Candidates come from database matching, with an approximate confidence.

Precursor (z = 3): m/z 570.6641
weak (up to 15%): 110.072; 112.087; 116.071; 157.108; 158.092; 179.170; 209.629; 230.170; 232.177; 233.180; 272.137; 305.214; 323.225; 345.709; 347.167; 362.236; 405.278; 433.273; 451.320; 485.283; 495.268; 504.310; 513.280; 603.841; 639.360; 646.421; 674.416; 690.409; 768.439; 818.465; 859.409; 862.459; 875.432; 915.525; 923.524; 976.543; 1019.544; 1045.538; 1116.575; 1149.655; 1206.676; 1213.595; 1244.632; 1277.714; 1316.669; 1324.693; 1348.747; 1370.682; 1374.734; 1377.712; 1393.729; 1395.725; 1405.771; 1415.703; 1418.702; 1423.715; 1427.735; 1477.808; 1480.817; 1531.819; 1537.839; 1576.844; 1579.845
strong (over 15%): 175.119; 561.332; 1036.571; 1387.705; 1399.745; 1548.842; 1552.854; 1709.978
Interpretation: (tmtpro)-GAAGISGP(ox)K(tmtpro)GDR [75%]
Precursor neutral mass: 1708.970 Da
Annotated peaks:
m/z 112.087: Imm-R-NH3
m/z 157.108: y1-H2O
m/z 158.092: y1-NH3
m/z 175.119: y1
m/z 272.137: y2-H2O
m/z 305.214: intact tag
m/z 347.167: y3
m/z 362.236: b1
m/z 405.278: a2
m/z 433.273: b2
m/z 504.310: b3
m/z 561.332: b4
m/z 603.841: y9++
m/z 639.360: y10++
m/z 646.421: a5
m/z 674.416: b5
m/z 690.409: int SGP(ox)K(tmtpro)
m/z 768.439: b11++
m/z 818.465: b7
m/z 1019.544: y7-NH3
m/z 1036.571: y7
m/z 1149.655: y8
m/z 1206.676: y9
m/z 1277.714: y10
m/z 1348.747: y11
m/z 1709.978: precursor

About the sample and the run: Species sampled: Python bivittatus. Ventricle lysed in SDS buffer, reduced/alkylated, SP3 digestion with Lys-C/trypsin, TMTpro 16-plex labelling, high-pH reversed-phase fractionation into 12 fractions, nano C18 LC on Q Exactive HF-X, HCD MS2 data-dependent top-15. Experimental condition: material: heart ventricle tissue; mixed: pooled feeding timepoints (TMT multiplex). Proteolysis was carried out with trypsin. The mass spectrometer was Q Exactive HF-X. Fragments with a clear isotope pattern were recalculated as singly charged ions.